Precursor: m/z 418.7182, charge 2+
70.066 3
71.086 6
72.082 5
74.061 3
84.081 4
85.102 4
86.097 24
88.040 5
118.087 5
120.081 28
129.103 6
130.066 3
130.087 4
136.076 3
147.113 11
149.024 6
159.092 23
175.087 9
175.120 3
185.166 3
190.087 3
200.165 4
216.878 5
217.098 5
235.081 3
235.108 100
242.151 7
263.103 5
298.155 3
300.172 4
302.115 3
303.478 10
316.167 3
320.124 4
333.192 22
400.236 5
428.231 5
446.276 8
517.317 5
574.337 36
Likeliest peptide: DFGALWK (0.99)
Mods: none
Elemental formula: C41H57N9O10
Calculated mass: 835.4228 Da
Protein: RE34768p (Alg-2, Q8SYT2)
Matched peaks: 147.11 y1+; 333.19 y2+; 446.28 y3+; 517.32 y4+; 574.34 y5+; 263.10 b2+; 320.12 b3+; 129.10 y1-H2O+; 130.09 y1-NH3+; 316.17 y2-NH3+; 302.12 b3-H2O+; 88.04 a1+; 235.11 a2+; 242.15 internal GAL; 300.17 internal LW; 428.23 internal GALW; 84.08 imm(K-NH3); 86.10 imm(L/I); 120.08 imm(F); 159.09 imm(W)

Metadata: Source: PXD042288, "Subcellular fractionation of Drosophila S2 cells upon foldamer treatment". Taxonomy: Drosophila melanogaster. The sample: material: cultured cells; medium: Schneider's Drosophila medium; time: 48 h. The digesting enzyme was trypsin. Mass spectrometer Q Exactive HF, fragmentation HCD.